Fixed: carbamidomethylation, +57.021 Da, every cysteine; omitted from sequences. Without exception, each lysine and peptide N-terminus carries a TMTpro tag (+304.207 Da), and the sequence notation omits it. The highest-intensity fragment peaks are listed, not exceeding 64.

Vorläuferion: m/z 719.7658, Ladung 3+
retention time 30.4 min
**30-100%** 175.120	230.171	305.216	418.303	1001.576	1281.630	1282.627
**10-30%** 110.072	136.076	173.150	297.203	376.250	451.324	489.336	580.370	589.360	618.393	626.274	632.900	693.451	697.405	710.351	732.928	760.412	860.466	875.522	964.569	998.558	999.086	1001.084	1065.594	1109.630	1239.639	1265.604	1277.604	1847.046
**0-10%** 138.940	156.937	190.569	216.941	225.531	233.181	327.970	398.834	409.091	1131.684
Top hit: IGNAKGDEALEK
Probability: 0.99
Modifications: only the fixed ones
Formula: C76[13C]21H164N18[15N]6O29
Calculated mass: 2156.2623 Da
Precursor mass error: +6.2 ppm
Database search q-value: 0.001
Protein's organism: Mus musculus
Neutral mass: 2156.276 Da
Order taken from the database: G2-N3, A4-K5, G6-E8
Annotation:
ion	m/z
cleaved tag	305.216
b1	418.303
y1	451.324
y2	580.370
b3	589.360
y3	693.451
b8²⁺	697.405
b9²⁺	732.928
y5-H2O	875.522
y7	1065.594

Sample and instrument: Derived from Mus musculus. Sample details: material: medial prefrontal cortex. Digested with trypsin. Note that the instrument was Orbitrap Fusion Lumos.